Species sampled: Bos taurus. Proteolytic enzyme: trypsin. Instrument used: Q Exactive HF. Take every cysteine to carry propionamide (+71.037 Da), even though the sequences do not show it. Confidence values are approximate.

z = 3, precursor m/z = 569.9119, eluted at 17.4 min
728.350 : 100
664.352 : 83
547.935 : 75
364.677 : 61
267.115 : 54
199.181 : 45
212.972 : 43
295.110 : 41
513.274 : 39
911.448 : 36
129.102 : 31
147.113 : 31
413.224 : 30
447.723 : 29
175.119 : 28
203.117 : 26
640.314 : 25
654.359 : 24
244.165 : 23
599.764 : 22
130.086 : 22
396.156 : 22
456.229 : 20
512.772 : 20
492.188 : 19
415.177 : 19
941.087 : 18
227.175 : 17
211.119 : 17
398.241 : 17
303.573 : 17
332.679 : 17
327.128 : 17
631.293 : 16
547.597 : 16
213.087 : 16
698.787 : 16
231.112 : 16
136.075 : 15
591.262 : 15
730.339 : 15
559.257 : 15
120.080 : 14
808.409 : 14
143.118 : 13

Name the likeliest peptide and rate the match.
#1 M[Oxidation]FTNPDNGSPAM[Oxidation]THR 99%

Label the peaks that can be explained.
175.119 is y1 +R; 413.224 is y3 +TH; 631.293 is y5 +AM[Oxidation]; 728.350 is y6 +P; 364.677 is y6++; 599.764 is y11++; 295.110 is b2 +M[Oxidation]F; 396.156 is b3 +T; 664.352 is y6-CH4SO; 332.679 is y6-CH4SO++; 231.112 is b2-CH4SO; 492.188 is b4-H2O; 267.115 is a2; 327.128 is NPD internal; 120.080 is Imm-F